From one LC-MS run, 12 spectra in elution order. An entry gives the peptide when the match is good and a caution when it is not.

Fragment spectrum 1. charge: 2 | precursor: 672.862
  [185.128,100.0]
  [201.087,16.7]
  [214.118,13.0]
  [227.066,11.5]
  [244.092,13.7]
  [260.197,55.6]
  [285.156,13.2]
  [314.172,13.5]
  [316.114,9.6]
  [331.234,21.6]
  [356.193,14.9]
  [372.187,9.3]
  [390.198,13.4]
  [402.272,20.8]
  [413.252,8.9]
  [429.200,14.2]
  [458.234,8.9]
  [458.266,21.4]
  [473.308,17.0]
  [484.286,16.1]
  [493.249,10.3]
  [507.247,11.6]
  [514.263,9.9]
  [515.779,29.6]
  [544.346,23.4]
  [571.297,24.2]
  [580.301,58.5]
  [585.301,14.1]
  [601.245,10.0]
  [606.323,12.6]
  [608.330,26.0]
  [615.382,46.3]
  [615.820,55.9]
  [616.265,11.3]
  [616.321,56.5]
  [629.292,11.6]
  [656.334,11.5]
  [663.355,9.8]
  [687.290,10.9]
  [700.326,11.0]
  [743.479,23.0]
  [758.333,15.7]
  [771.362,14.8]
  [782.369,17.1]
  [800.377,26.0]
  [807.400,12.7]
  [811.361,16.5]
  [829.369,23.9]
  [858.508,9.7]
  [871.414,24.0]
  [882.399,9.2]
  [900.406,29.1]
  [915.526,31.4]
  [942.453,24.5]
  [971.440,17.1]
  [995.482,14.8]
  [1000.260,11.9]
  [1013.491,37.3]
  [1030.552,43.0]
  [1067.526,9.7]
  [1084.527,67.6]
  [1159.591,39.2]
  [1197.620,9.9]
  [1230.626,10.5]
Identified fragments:
y(2) +IK 260.197
y(3) +A 331.234
y(4) +A 402.272
y(5) +A 473.308
y(6) +A 544.346
y(7) +A 615.382
y(8) +K 743.479
y(9) +D 858.508
y(10) +G 915.526
y(10) 2+ 458.266
y(11) +D 1030.552
y(11) 2+ 515.779
y(12) +E 1159.591
y(12) 2+ 580.301
y(13) +A 1230.626
y(13) 2+ 615.820
b(2) +LA 185.128
b(3) +E 314.172
b(4) +D 429.200
b(6) +GD 601.245
b(8) +KA 800.377
b(9) +A 871.414
b(10) +A 942.453
b(11) +A 1013.491
b(11) 2+ 507.247
b(12) +A 1084.527
b(13) +I 1197.620
y(12)-H2O 2+ 571.297
b(8)-H2O 782.369
b(11)-H2O 995.482
precursor-H2O 2+ 663.355
int. AE 201.087
int. AAA 214.118
int. AAAA 285.156
int. AED 316.114
int. GDKA 372.187
y(13) 2+ isotope 616.321
Putative IDs:
1. LAEDGDKAAAAAIK isolated at M+1	near certain, 99%
Modified residues: none | Theoretical neutral mass: 1342.7092 Da | Explained intensity: 73% | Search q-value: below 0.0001 | Stretches of unproven order: none

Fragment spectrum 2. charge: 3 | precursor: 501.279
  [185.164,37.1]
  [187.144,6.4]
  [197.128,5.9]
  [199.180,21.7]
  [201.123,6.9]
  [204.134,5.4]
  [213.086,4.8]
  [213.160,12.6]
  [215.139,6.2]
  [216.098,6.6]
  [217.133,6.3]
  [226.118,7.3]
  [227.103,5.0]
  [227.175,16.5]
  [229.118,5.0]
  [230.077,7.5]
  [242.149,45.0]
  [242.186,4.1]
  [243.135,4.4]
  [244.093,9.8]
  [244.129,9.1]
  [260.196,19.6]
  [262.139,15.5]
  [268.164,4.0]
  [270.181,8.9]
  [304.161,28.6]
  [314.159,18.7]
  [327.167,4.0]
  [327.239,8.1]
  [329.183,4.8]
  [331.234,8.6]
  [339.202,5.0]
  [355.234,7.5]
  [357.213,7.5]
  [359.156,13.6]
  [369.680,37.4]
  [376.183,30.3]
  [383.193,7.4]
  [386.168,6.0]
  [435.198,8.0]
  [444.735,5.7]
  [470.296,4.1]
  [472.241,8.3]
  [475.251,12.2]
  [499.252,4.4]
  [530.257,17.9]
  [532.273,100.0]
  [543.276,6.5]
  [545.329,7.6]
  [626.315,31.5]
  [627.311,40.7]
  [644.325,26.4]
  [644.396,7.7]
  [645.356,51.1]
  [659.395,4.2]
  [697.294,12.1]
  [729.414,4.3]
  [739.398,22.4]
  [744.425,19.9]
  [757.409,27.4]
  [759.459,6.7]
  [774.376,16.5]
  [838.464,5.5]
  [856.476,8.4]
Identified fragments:
y(2) +DK 262.139
y(3) +N 376.183
y(4) +V 475.251
y(5) +G 532.273
y(6) +I 645.356
y(7) +V 744.425
b(2) +DK 244.129
b(3) +I 357.213
b(4) +D 472.241
b(5) +A 543.276
b(6) +T 644.325
b(7) +I 757.409
b(8) +V 856.476
y(3)-NH3 359.156
b(2)-H2O 226.118
b(2)-NH3 227.103
b(3)-H2O 339.202
b(6)-H2O 626.315
b(7)-H2O 739.398
b(8)-H2O 838.464
a(7) 729.414
int. IV-CO 185.164
int. TI-CO 187.144
int. TI-H2O 197.128
int. ID-CO 201.123
int. IV 213.160
int. TI 215.139
int. ID 229.118
int. ND 230.077
int. KI 242.186
int. VIG 270.181
int. GVND 386.168
Putative IDs:
1. DKIDATIVIGVNDK isolated at M+1	near certain, 99%
Modified residues: none | Theoretical neutral mass: 1499.8195 Da | Explained intensity: 56% | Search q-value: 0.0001 | Stretches of unproven order: D1-K2, D13-K14

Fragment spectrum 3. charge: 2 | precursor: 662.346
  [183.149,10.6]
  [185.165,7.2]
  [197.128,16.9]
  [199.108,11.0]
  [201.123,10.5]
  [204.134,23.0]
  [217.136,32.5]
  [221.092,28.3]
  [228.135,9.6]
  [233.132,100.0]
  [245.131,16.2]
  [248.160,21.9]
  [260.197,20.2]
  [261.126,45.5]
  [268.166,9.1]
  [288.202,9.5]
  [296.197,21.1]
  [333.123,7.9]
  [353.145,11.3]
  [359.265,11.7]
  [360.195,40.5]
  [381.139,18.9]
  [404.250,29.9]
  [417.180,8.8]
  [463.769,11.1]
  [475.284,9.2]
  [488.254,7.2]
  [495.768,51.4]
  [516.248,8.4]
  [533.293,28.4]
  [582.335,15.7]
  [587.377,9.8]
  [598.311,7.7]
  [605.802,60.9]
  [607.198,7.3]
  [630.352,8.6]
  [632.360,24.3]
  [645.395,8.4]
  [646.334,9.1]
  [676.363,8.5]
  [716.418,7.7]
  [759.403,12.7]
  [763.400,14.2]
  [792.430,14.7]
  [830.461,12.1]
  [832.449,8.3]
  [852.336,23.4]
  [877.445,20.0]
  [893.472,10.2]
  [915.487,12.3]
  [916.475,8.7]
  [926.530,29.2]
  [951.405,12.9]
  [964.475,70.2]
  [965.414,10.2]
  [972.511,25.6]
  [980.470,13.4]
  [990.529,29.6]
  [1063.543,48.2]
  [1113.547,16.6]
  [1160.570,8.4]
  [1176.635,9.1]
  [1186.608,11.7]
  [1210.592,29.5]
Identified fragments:
y(2) +LK 260.197
y(3) +V 359.265
y(5) +LD 587.377
y(6) +E 716.418
y(7) +N 830.461
y(10) +N[Ammonia-loss]GE 1113.547
y(11) +P 1210.592
y(11) 2+ 605.802
b(9) 965.414
a(2) 183.149
Putative IDs:
1. IPN[Ammonia-loss]GENELDVLK	long shot, 35%
2. YGIPTM[Oxidation]AVTAVGK	long shot, 10%

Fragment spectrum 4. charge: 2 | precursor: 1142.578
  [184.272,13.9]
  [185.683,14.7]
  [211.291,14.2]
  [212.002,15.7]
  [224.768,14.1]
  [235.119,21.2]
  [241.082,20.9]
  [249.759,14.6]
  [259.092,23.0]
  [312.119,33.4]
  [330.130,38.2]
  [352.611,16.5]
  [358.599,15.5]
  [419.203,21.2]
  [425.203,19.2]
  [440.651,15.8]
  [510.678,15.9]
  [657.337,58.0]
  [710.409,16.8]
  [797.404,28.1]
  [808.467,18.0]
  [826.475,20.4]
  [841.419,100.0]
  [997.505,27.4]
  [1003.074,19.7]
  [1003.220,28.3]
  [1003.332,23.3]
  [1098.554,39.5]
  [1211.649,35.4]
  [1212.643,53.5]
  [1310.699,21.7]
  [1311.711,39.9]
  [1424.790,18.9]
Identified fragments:
y(5) 657.337
y(7) +PS 841.419
y(9) +GV 997.505
y(10) +T 1098.554
y(11) +I 1211.649
y(12) +V 1310.699
b(2) +EE 259.092
b(3) +A 330.130
b(2)-H2O 241.082
b(3)-H2O 312.119
b(4)-H2O 425.203
int. PH 235.119
int. PSPH 419.203
y(11) isotope 1212.643
y(12) isotope 1311.711
Putative IDs:
1. EEALSQSDIVITGVPSPHFEK isolated at M+1	very likely, 90%
Modified residues: none | Theoretical neutral mass: 2282.1430 Da | Explained intensity: 63% | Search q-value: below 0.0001 | Stretches of unproven order: L4-I9, G13-V14, P15-S16, P17-K21

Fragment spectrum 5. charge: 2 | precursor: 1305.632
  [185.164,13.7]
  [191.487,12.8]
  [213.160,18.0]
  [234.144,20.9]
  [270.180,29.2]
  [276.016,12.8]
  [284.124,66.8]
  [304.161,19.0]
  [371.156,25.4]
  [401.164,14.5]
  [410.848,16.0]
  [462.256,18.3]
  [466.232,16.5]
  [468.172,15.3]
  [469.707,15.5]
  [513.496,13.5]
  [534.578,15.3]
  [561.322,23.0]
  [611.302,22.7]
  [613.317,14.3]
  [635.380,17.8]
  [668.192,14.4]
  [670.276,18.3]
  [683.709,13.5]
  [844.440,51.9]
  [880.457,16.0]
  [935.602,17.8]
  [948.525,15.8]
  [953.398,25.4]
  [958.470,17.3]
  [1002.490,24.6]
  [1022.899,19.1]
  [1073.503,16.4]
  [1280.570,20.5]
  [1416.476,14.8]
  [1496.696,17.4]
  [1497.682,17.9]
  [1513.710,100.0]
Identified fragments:
y(2) +SK 234.144
y(4) +LD 462.256
y(5) +V 561.322
y(8) +PAD 844.440
y(9) +N 958.470
y(10) +D 1073.503
y(15) 1513.710
b(2) +VI 213.160
b(3) +G 270.180
b(6) +IDD 613.317
y(15)-NH3 1496.696
a(2) 185.164
int. DPA 284.124
int. PADS 371.156
int. GIDD 401.164
int. PADVLD 611.302
Putative IDs:
1. VIGIDDPADSIPAASNDNPADVLDSK isolated at M+1	very likely, 90%
Modified residues: none | Theoretical neutral mass: 2608.2504 Da | Explained intensity: 56% | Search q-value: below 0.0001 | Stretches of unproven order: V1-I2, I4-D6, P7-I11, P12-N16, P19-D21, L23-D24, S25-K26

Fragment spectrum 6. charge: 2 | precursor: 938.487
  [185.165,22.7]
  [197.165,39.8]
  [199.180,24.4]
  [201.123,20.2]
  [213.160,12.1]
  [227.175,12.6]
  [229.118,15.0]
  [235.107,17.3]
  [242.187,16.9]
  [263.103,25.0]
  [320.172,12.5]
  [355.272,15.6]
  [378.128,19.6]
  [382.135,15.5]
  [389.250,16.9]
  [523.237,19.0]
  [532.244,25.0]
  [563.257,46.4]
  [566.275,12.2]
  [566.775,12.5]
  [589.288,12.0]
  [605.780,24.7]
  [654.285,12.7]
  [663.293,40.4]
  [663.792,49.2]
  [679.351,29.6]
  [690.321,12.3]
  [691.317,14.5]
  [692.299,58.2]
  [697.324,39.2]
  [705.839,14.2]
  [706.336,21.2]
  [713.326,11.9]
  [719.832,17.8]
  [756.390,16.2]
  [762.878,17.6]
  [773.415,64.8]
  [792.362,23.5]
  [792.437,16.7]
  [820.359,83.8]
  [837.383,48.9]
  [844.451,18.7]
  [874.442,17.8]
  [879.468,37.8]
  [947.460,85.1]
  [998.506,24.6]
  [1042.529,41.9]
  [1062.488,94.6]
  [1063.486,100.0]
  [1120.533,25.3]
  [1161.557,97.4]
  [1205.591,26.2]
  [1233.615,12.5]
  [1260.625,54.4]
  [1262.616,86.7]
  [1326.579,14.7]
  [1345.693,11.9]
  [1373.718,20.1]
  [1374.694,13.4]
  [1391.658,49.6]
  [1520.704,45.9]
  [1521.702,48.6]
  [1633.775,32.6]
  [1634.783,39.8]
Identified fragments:
y(7) 679.351
y(8) +I 792.437
y(9) +S 879.468
y(10) +Y 1042.529
y(11) +Y 1205.591
y(12) +G 1262.616
y(13) +E 1391.658
y(14) +E 1520.704
y(15) +I 1633.775
b(2) +KL 242.187
b(3) +I 355.272
y(14) isotope 1521.702
y(15) isotope 1634.783
Putative IDs:
1. KLIEEGYYSIFGTAGAR isolated at M+1	near certain, 99%
Modified residues: none | Theoretical neutral mass: 1873.9574 Da | Explained intensity: 24% | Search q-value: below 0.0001 | Stretches of unproven order: K1-L2, F11-R17

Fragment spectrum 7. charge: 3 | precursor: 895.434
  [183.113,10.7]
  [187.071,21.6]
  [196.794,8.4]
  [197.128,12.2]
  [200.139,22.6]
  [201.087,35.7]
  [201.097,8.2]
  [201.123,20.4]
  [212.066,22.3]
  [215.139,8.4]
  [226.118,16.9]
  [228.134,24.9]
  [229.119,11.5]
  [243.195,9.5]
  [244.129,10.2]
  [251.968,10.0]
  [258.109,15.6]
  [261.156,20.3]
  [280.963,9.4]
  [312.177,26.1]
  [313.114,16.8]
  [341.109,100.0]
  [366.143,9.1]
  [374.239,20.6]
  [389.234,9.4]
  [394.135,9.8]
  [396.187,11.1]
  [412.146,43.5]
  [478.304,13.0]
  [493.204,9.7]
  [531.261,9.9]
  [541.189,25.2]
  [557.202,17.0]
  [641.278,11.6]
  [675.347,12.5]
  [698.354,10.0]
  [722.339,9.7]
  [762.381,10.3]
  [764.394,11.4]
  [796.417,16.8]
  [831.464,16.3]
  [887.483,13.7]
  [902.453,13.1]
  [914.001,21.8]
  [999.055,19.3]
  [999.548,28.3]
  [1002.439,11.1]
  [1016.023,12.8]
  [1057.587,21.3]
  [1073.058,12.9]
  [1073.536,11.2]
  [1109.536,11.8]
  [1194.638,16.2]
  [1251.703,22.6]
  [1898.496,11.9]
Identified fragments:
y(2) +NK 261.156
y(3) +L 374.239
y(8) 887.483
y(10) +GL 1057.587
y(11) +H 1194.638
y(16) 2+ 902.453
y(18) 2+ +NI 1016.023
b(3) +GN[Ammonia-loss]G 212.066
b(4) +E 341.109
b(5) +A 412.146
b(6) +E 541.189
y(2)-NH3 244.129
b(5)-H2O 394.135
a(4) 313.114
int. GLG 228.134
int. GEA 258.109
Putative IDs:
1. GN[Ammonia-loss]GEAELNIGNFYQHGLGVELDLNK	toss-up, 40%

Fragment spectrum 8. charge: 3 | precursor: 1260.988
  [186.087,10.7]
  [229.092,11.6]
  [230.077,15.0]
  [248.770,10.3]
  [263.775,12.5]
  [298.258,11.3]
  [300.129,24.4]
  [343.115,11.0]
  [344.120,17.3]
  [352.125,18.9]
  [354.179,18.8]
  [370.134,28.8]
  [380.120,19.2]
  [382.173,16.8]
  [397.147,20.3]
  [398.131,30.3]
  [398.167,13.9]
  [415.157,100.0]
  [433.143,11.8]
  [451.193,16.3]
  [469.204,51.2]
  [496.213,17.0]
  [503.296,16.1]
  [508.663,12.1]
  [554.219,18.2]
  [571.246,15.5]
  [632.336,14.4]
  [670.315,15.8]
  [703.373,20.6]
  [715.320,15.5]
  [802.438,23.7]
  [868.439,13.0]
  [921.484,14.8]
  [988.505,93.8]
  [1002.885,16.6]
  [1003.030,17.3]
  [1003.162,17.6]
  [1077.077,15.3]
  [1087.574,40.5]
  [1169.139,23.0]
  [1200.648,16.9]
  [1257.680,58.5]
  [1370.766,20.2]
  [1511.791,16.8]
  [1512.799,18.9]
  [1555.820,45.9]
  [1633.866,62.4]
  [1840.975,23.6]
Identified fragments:
y(4) 503.296
y(5) +E 632.336
y(6) +A 703.373
y(7) +V 802.438
y(9) +GE 988.505
y(10) +V 1087.574
y(11) +L 1200.648
y(12) +G 1257.680
y(13) +L 1370.766
y(18) 1840.975
y(21) 2+ +KPS 1077.077
y(23) 2+ +LA 1169.139
b(3) +DGG 230.077
b(4) +N 344.120
b(5) +A 415.157
b(7) +VG 571.246
b(8) +V 670.315
b(5)-H2O 397.147
b(5)-NH3 398.131
b(6)-H2O 496.213
b(7)-NH3 554.219
int. NA 186.087
int. GGN 229.092
int. GGNA 300.129
Putative IDs:
1. DGGNAVGVSGLDADTILAKPSPNASTLGLVGEVAEINTR isolated at M+2	likely, 75%
2. DGGNAVGVSGLDADTILAKPSPN[Deamidated]ASTLGLVGEVAEINTR isolated at M+1	long shot, 15%

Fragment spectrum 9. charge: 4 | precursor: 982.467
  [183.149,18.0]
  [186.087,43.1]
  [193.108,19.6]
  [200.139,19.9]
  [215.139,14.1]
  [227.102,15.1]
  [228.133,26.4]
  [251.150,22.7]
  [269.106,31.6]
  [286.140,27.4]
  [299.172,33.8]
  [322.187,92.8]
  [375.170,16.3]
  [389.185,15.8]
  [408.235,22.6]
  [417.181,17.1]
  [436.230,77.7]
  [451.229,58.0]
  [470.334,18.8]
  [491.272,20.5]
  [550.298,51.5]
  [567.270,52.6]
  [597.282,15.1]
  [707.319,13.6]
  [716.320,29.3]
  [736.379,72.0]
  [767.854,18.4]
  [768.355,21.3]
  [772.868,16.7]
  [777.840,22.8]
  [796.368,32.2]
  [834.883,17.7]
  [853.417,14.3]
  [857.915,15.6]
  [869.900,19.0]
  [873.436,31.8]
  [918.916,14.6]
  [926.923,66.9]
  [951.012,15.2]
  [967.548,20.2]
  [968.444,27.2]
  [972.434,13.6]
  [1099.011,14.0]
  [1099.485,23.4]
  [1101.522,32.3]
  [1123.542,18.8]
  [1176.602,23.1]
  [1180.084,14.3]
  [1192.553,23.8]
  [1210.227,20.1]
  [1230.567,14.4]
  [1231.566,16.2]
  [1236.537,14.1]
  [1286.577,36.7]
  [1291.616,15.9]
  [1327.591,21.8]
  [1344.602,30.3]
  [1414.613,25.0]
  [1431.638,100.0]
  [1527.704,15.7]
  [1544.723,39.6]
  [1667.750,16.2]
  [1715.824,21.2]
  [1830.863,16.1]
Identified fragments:
y(2) +FR 322.187
y(3) +E 451.229
y(4) +V 550.298
y(5) +W 736.379
y(6) +H 873.436
y(8) +NN 1101.522
y(9) +E 1230.567
y(10) +N 1344.602
y(11) +S 1431.638
y(11) 2+ 716.320
y(12) +L 1544.723
y(12) 2+ 772.868
y(14) 2+ +GL 857.915
b(2) +NA 186.087
b(3) +L 299.172
b(4) +H 436.230
b(5) +M 567.270
b(10) 1192.553
b(11) +V 1291.616
b(13) 2+ +QD 767.854
b(14) 2+ +G 796.368
b(15) 2+ +F 869.900
b(16) 2+ +N 926.923
y(10)-NH3 1327.591
y(11)-NH3 1414.613
y(11)-H2O 2+ 707.319
y(12)-NH3 1527.704
y(16)-NH3 2+ 972.434
a(4) 408.235
int. VQ-CO 200.139
int. VQ 228.133
int. LH 251.150
int. HM 269.106
int. DGL 286.140
int. IMDG 417.181
b(13) 2+ isotope 768.355
y(9) isotope 1231.566
Putative IDs:
1. NALHMPDRQEVQDGFNIMDGLLSNENNHWVEFR isolated at M+1	very likely, 90%
Modified residues: none | Theoretical neutral mass: 3924.8060 Da | Explained intensity: 72% | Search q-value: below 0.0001 | Stretches of unproven order: N1-A2, P6-E10, Q12-D13, I17-D19, G20-L21, F32-R33

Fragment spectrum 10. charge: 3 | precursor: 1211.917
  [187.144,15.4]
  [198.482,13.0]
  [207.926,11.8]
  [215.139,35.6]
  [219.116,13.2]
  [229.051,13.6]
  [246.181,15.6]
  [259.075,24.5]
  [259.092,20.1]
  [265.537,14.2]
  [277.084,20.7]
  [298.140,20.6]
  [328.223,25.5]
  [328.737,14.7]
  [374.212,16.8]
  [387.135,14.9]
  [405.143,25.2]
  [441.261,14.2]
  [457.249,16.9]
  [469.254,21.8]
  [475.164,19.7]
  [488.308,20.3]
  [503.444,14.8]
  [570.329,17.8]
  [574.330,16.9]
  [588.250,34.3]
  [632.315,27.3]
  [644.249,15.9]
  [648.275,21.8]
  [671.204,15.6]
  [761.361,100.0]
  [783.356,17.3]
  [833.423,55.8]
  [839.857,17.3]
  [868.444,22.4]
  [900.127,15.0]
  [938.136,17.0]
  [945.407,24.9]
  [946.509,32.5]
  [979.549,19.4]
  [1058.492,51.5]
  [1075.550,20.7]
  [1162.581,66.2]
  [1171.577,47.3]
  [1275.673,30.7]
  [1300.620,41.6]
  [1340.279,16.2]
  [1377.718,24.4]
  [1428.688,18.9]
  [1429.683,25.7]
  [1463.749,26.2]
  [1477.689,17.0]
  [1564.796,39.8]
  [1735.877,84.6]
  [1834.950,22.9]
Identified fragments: -
Putative IDs: not identified

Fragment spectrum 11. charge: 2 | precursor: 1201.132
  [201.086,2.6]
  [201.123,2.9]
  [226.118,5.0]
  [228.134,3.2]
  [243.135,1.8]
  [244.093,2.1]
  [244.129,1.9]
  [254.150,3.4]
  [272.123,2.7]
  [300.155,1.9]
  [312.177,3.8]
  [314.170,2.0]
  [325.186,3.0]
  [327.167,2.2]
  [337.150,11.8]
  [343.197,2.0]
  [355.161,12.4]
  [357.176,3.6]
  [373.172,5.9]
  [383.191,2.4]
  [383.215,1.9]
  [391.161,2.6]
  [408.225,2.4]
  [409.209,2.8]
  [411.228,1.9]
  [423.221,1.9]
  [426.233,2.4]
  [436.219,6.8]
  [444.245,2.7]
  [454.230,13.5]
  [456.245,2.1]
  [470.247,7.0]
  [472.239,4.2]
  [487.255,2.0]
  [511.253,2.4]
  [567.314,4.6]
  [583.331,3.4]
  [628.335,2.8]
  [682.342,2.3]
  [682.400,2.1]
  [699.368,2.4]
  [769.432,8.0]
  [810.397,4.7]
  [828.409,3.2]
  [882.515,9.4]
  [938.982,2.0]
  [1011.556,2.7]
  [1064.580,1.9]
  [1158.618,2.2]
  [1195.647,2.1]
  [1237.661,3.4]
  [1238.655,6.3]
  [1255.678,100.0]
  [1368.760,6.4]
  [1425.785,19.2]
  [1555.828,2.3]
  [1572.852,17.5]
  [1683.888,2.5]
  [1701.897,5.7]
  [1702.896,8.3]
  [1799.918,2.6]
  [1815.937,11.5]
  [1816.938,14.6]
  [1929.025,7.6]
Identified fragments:
y(2) +HR 312.177
y(3) +A 383.215
y(4) +S 470.247
y(5) +I 583.331
y(6) +V 682.400
y(7) +S 769.432
y(8) +I 882.515
y(9) +E 1011.556
y(10) +F 1158.618
y(11) +P 1255.678
y(12) +I 1368.760
y(13) +G 1425.785
y(14) +F 1572.852
y(15) +E 1701.897
y(16) +N 1815.937
y(17) +L 1929.025
b(2) +EA 201.086
b(3) +A 272.123
b(4) +T 373.172
b(5) +V 472.239
b(7) +LN 699.368
b(8) +E 828.409
y(11)-H2O 1237.661
y(11)-NH3 1238.655
y(14)-NH3 1555.828
y(15)-H2O 1683.888
b(4)-H2O 355.161
b(5)-H2O 454.230
b(6)-H2O 567.314
b(7)-NH3 682.342
b(8)-H2O 810.397
b(17)-H2O 1799.918
a(3) 244.129
a(5) 444.245
int. TV 201.123
int. LN 228.134
int. EI 243.135
int. NE 244.093
int. AATV 343.197
int. LNE 357.176
int. NEF 391.161
int. VLNE 456.245
int. IPFE 487.255
y(15) isotope 1702.896
y(16) isotope 1816.938
Putative IDs:
1. EAATVLNEFGIPFEISVISAHR isolated at M+1	near certain, 99%
Modified residues: none | Theoretical neutral mass: 2399.2485 Da | Explained intensity: 85% | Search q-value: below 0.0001 | Stretches of unproven order: E1-A2, H21-R22

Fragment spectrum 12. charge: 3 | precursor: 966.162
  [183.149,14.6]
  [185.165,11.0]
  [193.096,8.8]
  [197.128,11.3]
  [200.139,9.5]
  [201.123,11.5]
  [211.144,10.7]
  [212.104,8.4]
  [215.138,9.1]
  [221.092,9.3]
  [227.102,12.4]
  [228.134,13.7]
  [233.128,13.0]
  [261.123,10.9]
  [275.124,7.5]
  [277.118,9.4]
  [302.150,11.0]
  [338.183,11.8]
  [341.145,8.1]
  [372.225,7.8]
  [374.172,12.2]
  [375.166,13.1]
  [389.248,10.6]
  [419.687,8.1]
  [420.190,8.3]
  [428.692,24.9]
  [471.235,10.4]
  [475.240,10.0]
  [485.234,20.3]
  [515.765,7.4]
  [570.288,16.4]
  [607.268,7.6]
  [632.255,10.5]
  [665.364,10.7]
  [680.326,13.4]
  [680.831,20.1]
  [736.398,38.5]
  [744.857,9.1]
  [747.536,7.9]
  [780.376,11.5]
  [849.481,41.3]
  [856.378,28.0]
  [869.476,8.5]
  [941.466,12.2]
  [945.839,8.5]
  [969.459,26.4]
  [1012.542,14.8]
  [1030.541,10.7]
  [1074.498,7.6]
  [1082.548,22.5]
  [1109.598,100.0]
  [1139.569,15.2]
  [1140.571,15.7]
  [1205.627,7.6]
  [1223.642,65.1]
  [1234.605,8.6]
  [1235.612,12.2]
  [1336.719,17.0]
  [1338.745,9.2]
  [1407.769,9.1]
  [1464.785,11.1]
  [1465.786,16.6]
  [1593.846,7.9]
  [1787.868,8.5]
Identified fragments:
y(3) +TIR 389.248
y(5) +FE 665.364
y(6) +A 736.398
y(7) +L 849.481
y(8) +Y 1012.542
y(9) +P 1109.598
y(10) +N 1223.642
y(11) +I 1336.719
y(12) +A 1407.769
y(13) +G 1464.785
b(2) +TV 201.123
b(3) +H 338.183
b(4) +H 475.240
b(7) +FSM[Oxidation] 856.378
b(7) 2+ 428.692
b(8) +L 969.459
b(8) 2+ 485.234
b(9) +I 1082.548
b(10) +G 1139.569
b(10) 2+ 570.288
b(12) 2+ +YG 680.326
y(3)-NH3 372.225
y(10)-H2O 1205.627
b(7)-H2O 2+ 419.687
a(8) 941.466
int. GY-CO 193.096
int. TI-H2O 197.128
int. IN-CO 200.139
int. NP 212.104
int. TI 215.138
int. GY 221.092
int. IN 228.134
int. PY-CO 233.128
int. PY 261.123
int. HH 275.124
int. FE 277.118
int. NPY 375.166
b(7)-H2O 2+ isotope 420.190
b(12) 2+ isotope 680.831
b(10) isotope 1140.571
y(13) isotope 1465.786
Putative IDs:
1. TVHHFSM[Oxidation]LIGYGAGAINPYLAFETIR isolated at M+2	near certain, 99%
Modified residues: oxidation on M7 | Theoretical neutral mass: 2893.4585 Da | Explained intensity: 77% | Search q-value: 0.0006 | Stretches of unproven order: T1-V2, F5-M7, Y11-G12, F22-E23, T24-R26

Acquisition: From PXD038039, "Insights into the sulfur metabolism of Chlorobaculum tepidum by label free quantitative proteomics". The biological material was derived from Chlorobaculum tepidum TLS. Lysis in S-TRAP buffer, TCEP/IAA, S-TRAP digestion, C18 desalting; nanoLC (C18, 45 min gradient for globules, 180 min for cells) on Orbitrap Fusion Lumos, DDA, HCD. Experimental condition: material: whole cell lysate; time: 20 hours post incubation. Proteolysis: trypsin. MS2 fragmentation method: HCD.